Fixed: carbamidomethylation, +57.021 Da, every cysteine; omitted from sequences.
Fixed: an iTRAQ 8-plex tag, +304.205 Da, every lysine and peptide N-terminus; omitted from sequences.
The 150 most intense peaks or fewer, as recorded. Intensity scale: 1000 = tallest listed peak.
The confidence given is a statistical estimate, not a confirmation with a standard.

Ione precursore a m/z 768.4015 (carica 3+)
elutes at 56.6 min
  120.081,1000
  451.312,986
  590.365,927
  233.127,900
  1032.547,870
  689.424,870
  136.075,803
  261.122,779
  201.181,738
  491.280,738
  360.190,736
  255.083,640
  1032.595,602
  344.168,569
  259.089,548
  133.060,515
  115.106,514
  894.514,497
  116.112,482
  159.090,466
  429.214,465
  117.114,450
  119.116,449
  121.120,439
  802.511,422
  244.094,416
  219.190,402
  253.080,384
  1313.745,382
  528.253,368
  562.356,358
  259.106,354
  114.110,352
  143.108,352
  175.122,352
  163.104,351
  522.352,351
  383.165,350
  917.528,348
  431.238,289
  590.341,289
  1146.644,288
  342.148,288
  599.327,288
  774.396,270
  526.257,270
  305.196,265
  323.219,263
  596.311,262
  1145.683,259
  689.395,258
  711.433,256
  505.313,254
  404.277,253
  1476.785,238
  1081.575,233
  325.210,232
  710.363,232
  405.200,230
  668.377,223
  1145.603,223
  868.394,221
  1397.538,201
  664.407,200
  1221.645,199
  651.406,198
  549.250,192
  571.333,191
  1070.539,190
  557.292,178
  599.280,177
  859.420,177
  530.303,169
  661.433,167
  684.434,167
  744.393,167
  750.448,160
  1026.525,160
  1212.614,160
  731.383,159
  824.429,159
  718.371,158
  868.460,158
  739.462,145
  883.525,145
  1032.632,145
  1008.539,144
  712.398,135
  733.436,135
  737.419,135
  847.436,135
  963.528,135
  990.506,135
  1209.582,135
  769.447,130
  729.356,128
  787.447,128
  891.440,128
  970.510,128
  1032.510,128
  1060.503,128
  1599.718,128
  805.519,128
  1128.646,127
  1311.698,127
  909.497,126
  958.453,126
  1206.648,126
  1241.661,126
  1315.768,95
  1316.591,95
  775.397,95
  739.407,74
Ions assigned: b2+ 590.365, b6+ 1032.547, b3+ 689.424, immonium Y 136.075, internal PYV 360.190, y1+ 133.060, tag reporter 115.106, tag reporter 116.112, immonium W 159.090, internal PAPY 429.214, tag reporter 117.114, tag reporter 119.116, tag reporter 121.120, b4+ 802.511, y2-H2O+ 244.094, b9+ 1313.745, a2+ 562.356, tag reporter 114.110, b5+ 917.528, a3+ 661.433, y10+ 990.506
Ranked matches:
#1 WVVIDDLPAPYVAIGGAEN, 60%
#2 none of these, 40%
Measured neutral mass: 2302.183 Da

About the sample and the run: Material from Arachis hypogaea was analysed. The sample: run type: fraction series; material: shell; extract: high-pH reversed-phase peptide fraction; itraq channels: mixed treatment conditions. Protease: trypsin. The spectra were recorded on TripleTOF 5600.